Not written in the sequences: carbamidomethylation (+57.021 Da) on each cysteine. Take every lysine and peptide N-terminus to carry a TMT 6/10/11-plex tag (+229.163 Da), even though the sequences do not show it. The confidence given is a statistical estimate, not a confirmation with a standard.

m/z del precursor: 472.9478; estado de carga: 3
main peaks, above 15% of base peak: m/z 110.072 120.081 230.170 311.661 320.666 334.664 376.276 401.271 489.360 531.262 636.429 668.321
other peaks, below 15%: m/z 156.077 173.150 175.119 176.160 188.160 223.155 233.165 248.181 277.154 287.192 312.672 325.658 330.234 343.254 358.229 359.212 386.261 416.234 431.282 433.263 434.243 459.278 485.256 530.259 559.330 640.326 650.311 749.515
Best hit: EGN[Deamidated]HLFLK (very high, 99%)
Modifications: deamidation on N3 | Molecular formula: C60[13C]8H107N13[15N]2O17 | Precursor error: +2.6 ppm | Explained intensity: 73% | Bond coverage: 7 of 7 | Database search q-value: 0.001 | From protein: Titin (Ttn, A2ASS6) | Position in protein: 13147-13154 | Order taken from the database: none
Peak labels: 376.276 is y(1)+; 489.360 is y(2)+; 636.429 is y(3)+; 749.515 is y(4)+; 359.212 is b(1)+; 416.234 is b(2)+; 531.262 is b(3)+; 668.321 is b(4)+; 334.664 is b(4)++; 650.311 is b(4)-H2O+; 325.658 is b(4)-H2O++; 640.326 is a(4)+; 110.072 is H immonium; 120.081 is F immonium; 230.170 is tag ion

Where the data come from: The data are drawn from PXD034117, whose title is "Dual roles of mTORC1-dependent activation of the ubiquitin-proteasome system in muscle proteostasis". Organism: Mus musculus. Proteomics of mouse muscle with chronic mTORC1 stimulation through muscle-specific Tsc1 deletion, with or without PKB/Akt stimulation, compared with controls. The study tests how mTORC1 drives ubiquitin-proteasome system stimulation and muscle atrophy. Gastrocnemius or tibialis anterior lysed in SDC, trypsin digested, TMT 10-plex labeled, high-pH fractionated into 12 fractions; nanoLC (EASY-nLC 1000, C18, 90 min gradient) on Q Exactive HF, HCD. Conditions of this sample: material: skeletal muscle. The protease here was trypsin. The spectra were recorded on Q Exactive HF.